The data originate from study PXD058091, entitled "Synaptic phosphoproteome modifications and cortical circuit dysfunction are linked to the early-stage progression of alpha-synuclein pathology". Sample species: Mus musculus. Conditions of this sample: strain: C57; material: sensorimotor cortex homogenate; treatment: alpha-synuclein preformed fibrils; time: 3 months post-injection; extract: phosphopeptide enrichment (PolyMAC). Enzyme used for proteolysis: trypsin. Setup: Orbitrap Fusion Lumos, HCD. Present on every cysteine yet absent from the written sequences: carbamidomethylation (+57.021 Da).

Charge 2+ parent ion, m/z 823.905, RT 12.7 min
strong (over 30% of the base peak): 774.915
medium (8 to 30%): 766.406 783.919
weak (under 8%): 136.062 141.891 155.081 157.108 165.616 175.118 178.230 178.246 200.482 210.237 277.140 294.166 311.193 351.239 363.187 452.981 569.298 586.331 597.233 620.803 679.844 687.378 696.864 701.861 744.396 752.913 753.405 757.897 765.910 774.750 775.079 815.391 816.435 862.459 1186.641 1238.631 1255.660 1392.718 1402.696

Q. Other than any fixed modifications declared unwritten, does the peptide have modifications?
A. Yes. Present: phosphorylation on S3.

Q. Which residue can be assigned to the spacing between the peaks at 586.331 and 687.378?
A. It works out to 101.047, which fits threonine (T) (residue mass 101.048).

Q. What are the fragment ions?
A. [(175.118, "y_1 +R"), (586.331, "y_5"), (687.378, "y_6 +T"), (1186.641, "y_10"), (294.166, "b_2 +RH"), (157.108, "y_1-18"), (569.298, "y_5-17"), (1255.660, "y_11-98"), (1392.718, "y_12-98"), (696.864, "y_12-98^2+"), (277.140, "b_2-17"), (363.187, "b_3-98"), (862.459, "b_7-98"), (774.915, "prec-98^2+"), (815.391, "prec-17^2+")]

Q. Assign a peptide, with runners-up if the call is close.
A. RHS[Phospho]IEKETPTNVR [0.99]

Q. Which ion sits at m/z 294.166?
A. The peak at m/z 294.166 is b_2: the first 2 residues (RH), charge 1+.